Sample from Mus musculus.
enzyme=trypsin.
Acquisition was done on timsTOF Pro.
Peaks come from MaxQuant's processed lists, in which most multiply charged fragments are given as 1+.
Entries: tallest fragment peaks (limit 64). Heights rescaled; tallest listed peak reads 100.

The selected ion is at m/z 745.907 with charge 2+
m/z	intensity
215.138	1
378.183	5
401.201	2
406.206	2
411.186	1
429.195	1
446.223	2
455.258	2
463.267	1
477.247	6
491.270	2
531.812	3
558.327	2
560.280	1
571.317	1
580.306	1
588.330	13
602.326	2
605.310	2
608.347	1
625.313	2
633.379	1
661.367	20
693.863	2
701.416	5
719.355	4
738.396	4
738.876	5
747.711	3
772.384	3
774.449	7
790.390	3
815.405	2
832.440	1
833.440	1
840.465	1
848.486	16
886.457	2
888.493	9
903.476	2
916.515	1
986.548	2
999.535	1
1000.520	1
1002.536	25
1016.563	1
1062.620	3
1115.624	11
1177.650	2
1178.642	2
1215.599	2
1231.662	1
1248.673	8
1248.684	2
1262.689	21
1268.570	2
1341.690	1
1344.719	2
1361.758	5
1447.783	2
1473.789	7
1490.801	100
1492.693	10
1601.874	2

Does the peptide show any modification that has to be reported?
Yes. Reportable: hydroxyisobutyrylation on K5.

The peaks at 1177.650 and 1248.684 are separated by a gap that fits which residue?
Spacing 71.034 -> alanine (A), residue mass 71.037.

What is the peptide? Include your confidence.
EIADK[hydroxyisobutyryl]FINEVVK (0.90)

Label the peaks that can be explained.
215.138 -> a2; 401.201 -> a4; 411.186 -> b4-H2O; 429.195 -> b4; 531.812 -> y8++; 571.317 -> y5-NH3; 588.330 -> y5; 625.313 -> b5-H2O; 701.416 -> y6; 772.384 -> b6-H2O; 790.390 -> b6; 848.486 -> y7; 886.457 -> b7-NH3; 903.476 -> b7; 1062.620 -> y8; 1177.650 -> y9; 1231.662 -> y10-NH3; 1248.684 -> y10; 1344.719 -> b11; 1361.758 -> y11; 1490.801 -> prec

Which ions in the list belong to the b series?
b4, b6, b7 and b11.

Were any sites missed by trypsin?
It has none.

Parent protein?
4-trimethylaminobutyraldehyde dehydrogenase (Aldh9a1, Q9JLJ2), residues 299 to 310.